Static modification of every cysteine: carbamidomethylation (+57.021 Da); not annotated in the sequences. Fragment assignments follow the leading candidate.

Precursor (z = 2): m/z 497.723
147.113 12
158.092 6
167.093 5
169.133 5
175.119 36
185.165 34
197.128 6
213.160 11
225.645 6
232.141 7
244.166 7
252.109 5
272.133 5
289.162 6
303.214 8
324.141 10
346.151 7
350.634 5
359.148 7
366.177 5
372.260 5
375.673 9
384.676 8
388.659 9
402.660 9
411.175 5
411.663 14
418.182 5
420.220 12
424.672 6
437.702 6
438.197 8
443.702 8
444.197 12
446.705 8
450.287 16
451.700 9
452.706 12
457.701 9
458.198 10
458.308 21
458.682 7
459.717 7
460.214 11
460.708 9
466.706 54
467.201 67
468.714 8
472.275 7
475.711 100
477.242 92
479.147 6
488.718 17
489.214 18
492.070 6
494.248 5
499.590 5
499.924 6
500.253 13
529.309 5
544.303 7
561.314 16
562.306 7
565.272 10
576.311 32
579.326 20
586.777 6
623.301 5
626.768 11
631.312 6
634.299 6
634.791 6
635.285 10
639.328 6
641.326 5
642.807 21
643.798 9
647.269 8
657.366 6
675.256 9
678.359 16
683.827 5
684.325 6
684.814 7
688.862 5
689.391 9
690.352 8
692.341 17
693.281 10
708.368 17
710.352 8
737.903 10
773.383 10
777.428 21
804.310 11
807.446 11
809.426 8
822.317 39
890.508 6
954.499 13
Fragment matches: nothing assigned
Best candidate: no confident match

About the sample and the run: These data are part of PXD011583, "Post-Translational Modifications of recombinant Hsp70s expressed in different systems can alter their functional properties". The study examines post-translational modifications (phosphorylation, ubiquitination, acetylation) of recombinant Hsp70 proteins produced in different expression systems, and whether these modifications alter their functional properties. Purified proteins were separated by SDS-PAGE and gel sections were analysed by LC-MS/MS with an inclusion list of predicted modified peptides. Recorded for this sample: extract: in-gel trypsin digest. What were the spectra measured on? Q Exactive.